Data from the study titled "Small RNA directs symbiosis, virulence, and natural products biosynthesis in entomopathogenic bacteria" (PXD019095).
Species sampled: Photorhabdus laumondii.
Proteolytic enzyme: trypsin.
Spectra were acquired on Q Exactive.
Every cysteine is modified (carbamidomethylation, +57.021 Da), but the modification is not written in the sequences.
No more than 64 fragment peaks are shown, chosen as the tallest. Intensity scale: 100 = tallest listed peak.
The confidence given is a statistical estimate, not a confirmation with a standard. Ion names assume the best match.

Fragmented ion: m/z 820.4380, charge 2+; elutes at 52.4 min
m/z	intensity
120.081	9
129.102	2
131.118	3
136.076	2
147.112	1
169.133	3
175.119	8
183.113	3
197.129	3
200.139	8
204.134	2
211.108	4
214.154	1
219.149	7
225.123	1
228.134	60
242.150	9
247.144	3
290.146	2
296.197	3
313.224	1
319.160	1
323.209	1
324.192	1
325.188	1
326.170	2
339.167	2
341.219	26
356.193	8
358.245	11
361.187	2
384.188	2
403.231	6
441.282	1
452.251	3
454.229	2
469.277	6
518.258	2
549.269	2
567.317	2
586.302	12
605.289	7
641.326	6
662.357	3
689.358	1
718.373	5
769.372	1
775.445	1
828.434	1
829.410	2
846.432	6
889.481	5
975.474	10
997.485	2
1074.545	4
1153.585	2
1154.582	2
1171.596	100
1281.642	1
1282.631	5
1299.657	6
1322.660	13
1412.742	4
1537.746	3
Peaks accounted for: 175.12 -> y1, 290.15 -> y2, 403.23 -> y3, 518.26 -> y4, 605.29 -> y5, 718.37 -> y6, 846.43 -> y7, 975.47 -> y8, 1074.55 -> y9, 1171.60 -> y10, 586.30 -> y10(2+), 1299.66 -> y11, 1412.74 -> y12, 228.13 -> b2, 341.22 -> b3, 469.28 -> b4, 829.41 -> y7-NH3, 1153.59 -> y10-H2O, 1281.64 -> y11-H2O, 1282.63 -> y11-NH3, 641.33 -> y11-H2O(2+), 211.11 -> b2-NH3, 323.21 -> b3-H2O, 324.19 -> b3-NH3, 452.25 -> b4-NH3, 200.14 -> a2, 313.22 -> a3, 441.28 -> a4, 169.13 -> int(PV-CO), 197.13 -> int(PV), 214.15 -> int(LQ-CO), 242.15 -> int(LQ), 325.19 -> int(QPV), 326.17 -> int(PVE), 356.19 -> int(NLQ), 454.23 -> int(QPVE), 567.32 -> int(PVEQL)
Candidates, best first:
#1 INLQPVEQLSDIDR (confidence 0.99)
Mods: none
Formula: C70H118N20O25
Monoisotopic mass: 1638.8577 Da
Bonds covered: 12 of 13
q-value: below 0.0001
From protein: Photorhabdus luminescens subsp. laumondii TTO1 complete genome segment 12/17 (plu3261, Q7N241)
Position in protein: 27-40
Order not shown by the fragments: I1-N2